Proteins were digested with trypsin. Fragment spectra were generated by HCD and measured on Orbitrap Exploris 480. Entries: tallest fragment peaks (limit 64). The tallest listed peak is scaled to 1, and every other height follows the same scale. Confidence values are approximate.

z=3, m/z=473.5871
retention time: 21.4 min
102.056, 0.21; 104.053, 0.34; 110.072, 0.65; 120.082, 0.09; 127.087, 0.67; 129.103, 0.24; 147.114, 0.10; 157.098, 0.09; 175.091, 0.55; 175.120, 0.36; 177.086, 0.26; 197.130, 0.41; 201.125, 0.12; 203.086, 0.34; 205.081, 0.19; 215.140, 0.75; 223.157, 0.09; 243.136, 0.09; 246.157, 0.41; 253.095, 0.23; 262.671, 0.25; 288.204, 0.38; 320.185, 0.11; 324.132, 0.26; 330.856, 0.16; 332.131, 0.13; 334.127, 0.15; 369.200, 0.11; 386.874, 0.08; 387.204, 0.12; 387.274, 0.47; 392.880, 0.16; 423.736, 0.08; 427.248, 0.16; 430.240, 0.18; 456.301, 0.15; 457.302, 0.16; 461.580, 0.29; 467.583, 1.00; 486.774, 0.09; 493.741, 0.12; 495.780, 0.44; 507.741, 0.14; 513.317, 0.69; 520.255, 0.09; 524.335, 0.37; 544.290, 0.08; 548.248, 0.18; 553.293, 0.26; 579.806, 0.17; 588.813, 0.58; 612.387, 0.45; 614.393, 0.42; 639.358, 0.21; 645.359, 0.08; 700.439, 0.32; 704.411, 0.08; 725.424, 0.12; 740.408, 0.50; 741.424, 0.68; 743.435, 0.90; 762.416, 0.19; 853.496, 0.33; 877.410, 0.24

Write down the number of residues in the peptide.
The peptide has 12 residues.

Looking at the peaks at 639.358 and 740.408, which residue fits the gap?
Gap of 101.050 observed, consistent with residue mass 101.048 for threonine (T).

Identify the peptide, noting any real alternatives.
ELADHLTDHVLR (0.99)

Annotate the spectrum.
467.583 is p-H2O(3+), 215.140 is a2, 110.072 is imm. H, 588.813 is y10(2+), 740.408 is y6, 387.274 is y3, 495.780 is y8(2+), 288.204 is y2, 524.335 is y4, 175.120 is y1, 853.496 is y7, 324.132 is internal ADH, 553.293 is y9(2+), 262.671 is y4(2+), 877.410 is b8-H2O, 253.095 is internal DH, 102.056 is a1, 639.358 is y5, 548.248 is b5-H2O, 579.806 is y10-H2O(2+), 392.880 is y10(3+), 427.248 is y7(2+), 507.741 is b9-H2O(2+), 320.185 is y5(2+), 369.200 is y9(3+), 243.136 is b2, 486.774 is y8-H2O(2+), 645.359 is y11(2+), 544.290 is y9-H2O(2+)